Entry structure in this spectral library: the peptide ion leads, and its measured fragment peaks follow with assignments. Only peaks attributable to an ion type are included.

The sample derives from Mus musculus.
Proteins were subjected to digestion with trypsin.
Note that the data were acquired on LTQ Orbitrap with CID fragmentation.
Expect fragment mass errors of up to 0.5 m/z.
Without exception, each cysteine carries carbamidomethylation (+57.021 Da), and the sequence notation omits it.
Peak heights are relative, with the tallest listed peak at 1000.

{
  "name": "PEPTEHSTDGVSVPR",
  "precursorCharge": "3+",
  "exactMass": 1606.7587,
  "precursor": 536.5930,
  "x": [199.10, 227.01, 431.28, 458.27, 459.37, 497.72, 518.81, 575.74, 614.28, 615.47, 673.41, 682.28, 691.56, 917.49],
  "int": [70, 109, 21, 71, 15, 37, 402, 31, 58, 19, 29, 211, 1000, 31],
  "ann": ["a2", "b2", "b8-H2O^2", "y4", "y4 M+1", "b9^2", "y10-H2O^2", "b11^2", "y6", "y6 M+1", "b6-H2O", "y13-H2O^2", "y13^2", "y9"]
}
Reliability: very strong, 99%